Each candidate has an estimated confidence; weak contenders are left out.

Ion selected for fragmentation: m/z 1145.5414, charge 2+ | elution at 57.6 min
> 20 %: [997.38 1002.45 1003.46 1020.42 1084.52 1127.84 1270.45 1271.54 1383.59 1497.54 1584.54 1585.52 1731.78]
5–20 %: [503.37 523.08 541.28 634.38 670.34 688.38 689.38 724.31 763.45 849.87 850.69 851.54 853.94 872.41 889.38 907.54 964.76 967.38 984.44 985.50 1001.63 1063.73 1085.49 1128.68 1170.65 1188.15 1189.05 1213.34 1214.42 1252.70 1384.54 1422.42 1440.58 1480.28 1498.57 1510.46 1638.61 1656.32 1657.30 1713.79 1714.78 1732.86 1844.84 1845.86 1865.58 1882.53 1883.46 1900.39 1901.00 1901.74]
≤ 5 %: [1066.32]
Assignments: 503.37 is y4; 634.38 is y5 +M; 763.45 is y6 +E; 997.38 is y8 +FS; 1084.52 is y9 +S; 1213.34 is y10 +E; 1270.45 is y11 +G; 1383.59 is y12 +I; 1497.54 is y13 +N; 1584.54 is y14 +S; 1731.78 is y15 +F; 1844.84 is y16 +L; 907.54 is b9; 1020.42 is b10 +I; 1440.58 is b14; 1901.00 is b18; 1252.70 is y11-H2O; 1713.79 is y15-H2O; 541.28 is b6-H2O; 688.38 is b7-H2O; 889.38 is b9-H2O; 1002.45 is b10-H2O; 1422.42 is b14-H2O; 1638.61 is b16-H2O; 689.38 is b7-H2O M+1; 1085.49 is y9 M+1; 1214.42 is y10 M+1; 1271.54 is y11 M+1; 1384.54 is y12 M+1; 1498.57 is y13 M+1; 1585.52 is y14 M+1; 1732.86 is y15 M+1; 1845.86 is y16 M+1
Best candidate: TGEGTLFSNIGESFSEMLNEK [90%]
Modified residues: none | Molecular formula: C98H152N24O37S | Calculated monoisotopic mass: 2289.0471 Da | Matched intensity: 70% | Source protein: Peptidase C39-like domain-containing protein (CLNEO_23440, A0A136WCX2) | Species: Anaerotignum neopropionicum | Order taken from the database: T1-T5, N19-K21

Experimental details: The study covers Acetobacterium wieringae and Anaerotignum neopropionicum DSM 3847. Proteolytic enzyme: trypsin. Measured on LTQ Orbitrap (CID). Fragment tolerance: 0.5 m/z.